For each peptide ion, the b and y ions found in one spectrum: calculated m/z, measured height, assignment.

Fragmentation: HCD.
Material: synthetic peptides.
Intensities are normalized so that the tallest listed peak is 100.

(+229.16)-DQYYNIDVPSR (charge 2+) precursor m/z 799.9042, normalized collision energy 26
[
458.272|100.00 [y4+]
1141.536|83.98 [b7+]
1240.605|15.00 [b8+]
345.197|12.00 [b1+]
359.204|12.00 [y3+]
1254.611|8.00 [y10+]
175.119|7.00 [y1+]
636.319|7.00 [b3+]
913.425|7.00 [b5+]
473.256|6.00 [b2+]
963.489|5.00 [y8+]
1126.553|5.00 [y9+]
1026.509|4.00 [b6+]
573.299|3.00 [y5+]
1424.690|3.00 [b10+]
686.383|1.00 [y6+]
1337.657|1.00 [b9+]
]

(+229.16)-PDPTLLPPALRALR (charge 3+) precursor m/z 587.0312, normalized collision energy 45
[
442.250|100.00 [b2+]
640.350|41.99 [b4+]
753.434|27.00 [b5+]
893.568|27.00 [y8+]
175.119|25.00 [y1+]
447.288|22.00 [y8++]
796.515|11.00 [y7+]
398.761|9.00 [y7++]
659.422|9.00 [y12++]
539.303|7.00 [b3+]
359.240|6.00 [y3+]
866.518|5.00 [b6+]
1006.652|4.00 [y9+]
288.203|2.00 [y2+]
503.830|2.00 [y9++]
699.462|2.00 [y6+]
1317.837|2.00 [y12+]
515.341|1.00 [y4+]
610.896|1.00 [y11++]
628.425|1.00 [y5+]
700.927|1.00 [b11++]
1119.736|1.00 [y10+]
]

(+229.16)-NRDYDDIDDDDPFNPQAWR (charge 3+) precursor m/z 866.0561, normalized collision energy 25
[
791.329|100.00 [b11++]
1015.511|48.00 [y8+]
504.733|36.01 [b6++]
733.815|29.00 [b10++]
618.788|28.00 [b8++]
676.302|28.00 [b9++]
447.219|18.99 [b5++]
657.347|17.00 [y5+]
970.411|17.00 [b14++]
1130.538|9.00 [y9+]
308.174|8.00 [b3++]
508.259|8.00 [y8++]
771.390|8.00 [y6+]
1245.565|8.00 [y10+]
1360.592|8.00 [y11+]
913.389|6.00 [b13++]
175.119|5.00 [y1+]
561.275|5.00 [b7++]
1581.650|4.00 [b11+]
1588.703|4.00 [y13+]
432.235|3.00 [y3+]
918.458|3.00 [y7+]
1082.966|3.00 [b16++]
329.177|2.00 [y5++]
361.198|2.00 [y2+]
565.773|2.00 [y9++]
1008.458|2.00 [b6+]
1118.485|2.00 [b17++]
1211.525|2.00 [b18++]
1475.619|2.00 [y12+]
615.341|1.00 [b3+]
893.431|1.00 [b5+]
1703.730|1.00 [y14+]
]

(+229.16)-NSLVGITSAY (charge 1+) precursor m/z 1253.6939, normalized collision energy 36
[
544.329|100.00 [b3+]
700.419|96.00 [b5+]
431.245|83.01 [b2+]
643.398|54.98 [b4+]
344.213|24.00 [b1+]
813.503|22.00 [b6+]
914.551|9.00 [b7+]
1001.583|5.00 [b8+]
253.118|2.00 [y2+]
1072.620|1.00 [b9+]
]